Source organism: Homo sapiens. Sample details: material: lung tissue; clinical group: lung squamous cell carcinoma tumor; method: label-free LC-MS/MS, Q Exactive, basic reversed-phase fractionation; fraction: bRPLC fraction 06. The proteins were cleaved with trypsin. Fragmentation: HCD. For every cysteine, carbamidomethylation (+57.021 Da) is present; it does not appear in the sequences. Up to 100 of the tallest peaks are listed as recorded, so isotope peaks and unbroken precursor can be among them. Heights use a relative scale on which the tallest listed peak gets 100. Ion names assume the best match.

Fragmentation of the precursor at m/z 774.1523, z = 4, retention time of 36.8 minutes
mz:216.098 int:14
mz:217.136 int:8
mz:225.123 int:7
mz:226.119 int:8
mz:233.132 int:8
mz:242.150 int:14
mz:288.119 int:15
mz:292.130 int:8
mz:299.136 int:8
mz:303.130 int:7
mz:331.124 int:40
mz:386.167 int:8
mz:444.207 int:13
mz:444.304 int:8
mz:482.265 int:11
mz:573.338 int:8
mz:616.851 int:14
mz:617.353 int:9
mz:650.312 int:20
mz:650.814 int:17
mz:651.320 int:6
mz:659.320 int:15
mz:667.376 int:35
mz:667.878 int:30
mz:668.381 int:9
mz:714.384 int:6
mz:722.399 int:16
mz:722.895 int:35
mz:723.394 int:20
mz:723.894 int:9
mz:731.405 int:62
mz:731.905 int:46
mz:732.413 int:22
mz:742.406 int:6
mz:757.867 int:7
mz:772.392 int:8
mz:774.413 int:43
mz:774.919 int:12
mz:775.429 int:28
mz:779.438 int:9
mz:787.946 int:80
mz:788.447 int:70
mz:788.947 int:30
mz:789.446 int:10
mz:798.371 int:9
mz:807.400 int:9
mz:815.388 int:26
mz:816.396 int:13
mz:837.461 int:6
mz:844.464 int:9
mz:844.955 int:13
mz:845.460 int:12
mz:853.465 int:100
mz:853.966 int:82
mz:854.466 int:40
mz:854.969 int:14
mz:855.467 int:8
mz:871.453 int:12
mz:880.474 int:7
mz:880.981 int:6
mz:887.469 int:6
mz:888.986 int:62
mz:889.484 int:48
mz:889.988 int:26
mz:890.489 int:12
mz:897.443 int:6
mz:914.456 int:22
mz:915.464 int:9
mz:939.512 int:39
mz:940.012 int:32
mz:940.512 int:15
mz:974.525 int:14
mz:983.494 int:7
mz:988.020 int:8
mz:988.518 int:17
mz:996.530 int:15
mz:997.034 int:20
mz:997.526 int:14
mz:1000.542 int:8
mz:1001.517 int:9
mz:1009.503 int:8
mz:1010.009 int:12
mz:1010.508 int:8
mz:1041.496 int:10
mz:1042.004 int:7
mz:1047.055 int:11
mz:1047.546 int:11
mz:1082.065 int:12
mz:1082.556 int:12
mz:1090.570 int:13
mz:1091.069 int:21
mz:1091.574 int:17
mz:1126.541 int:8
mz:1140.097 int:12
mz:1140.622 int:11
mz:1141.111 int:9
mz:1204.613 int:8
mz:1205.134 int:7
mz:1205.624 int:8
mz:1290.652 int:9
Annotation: 444.304 is y3 +LRR; 616.851 is y10^2; 667.376 is y11^2 +T; 731.405 is y12^2 +Q; 787.946 is y13^2 +I; 853.465 is y14^2 +M; 888.986 is y15^2 +A; 939.512 is y16^2 +T; 996.530 is y17^2 +N; 1047.055 is y18^2 +T; 1090.570 is y19^2 +S; 1140.097 is y20^2 +V; 988.518 is y26^3; 331.124 is b3 +[+43.0058]-SAE; 444.207 is b4 +L; 815.388 is b7 +NKE; 914.456 is b8 +V; 659.320 is b12^2; 807.400 is b22^3; 1000.542 is y8-17; 722.399 is y12-18^2; 722.895 is y12-17^2; 779.438 is y13-17^2; 844.464 is y14-18^2; 844.955 is y14-17^2; 880.474 is y15-17^2; 988.020 is y17-17^2; 1082.065 is y19-17^2; 650.312 is b12-18^2; 303.130 is a3; 216.098 is internal TN; 242.150 is internal IQ; 617.353 is y10^2 13C; 650.814 is b12-18^2 13C; 651.320 is b12-18^2 13C2; 667.878 is y11^2 13C; 668.381 is y11^2 13C2; 723.394 is y12-17^2 13C; 723.894 is y12-17^2 13C2; 731.905 is y12^2 13C; 788.447 is y13^2 13C; 788.947 is y13^2 13C2; 789.446 is y13^2 13C3; 816.396 is b7 13C; 845.460 is y14-17^2 13C; 853.966 is y14^2 13C; 854.466 is y14^2 13C2; 854.969 is y14^2 13C3; 880.981 is y15-17^2 13C; 889.484 is y15^2 13C; 889.988 is y15^2 13C2; 890.489 is y15^2 13C3; 915.464 is b8 13C; 940.012 is y16^2 13C; 940.512 is y16^2 13C2; 997.034 is y17^2 13C; 1091.069 is y19^2 13C; 1091.574 is y19^2 13C2
Candidate: [+43.0058]-SAELNKEVSTNTAMIQTSKTEITELRR
Probability correct: 0.99
Monoisotopic mass: 3092.5772 Da
Precursor error: +0.9 ppm
Cleavages seen: 16 of 26
Organism: Homo sapiens
Stretches of unproven order: A2-E3, N5-E7, S18-I22, T23-E24, L25-R27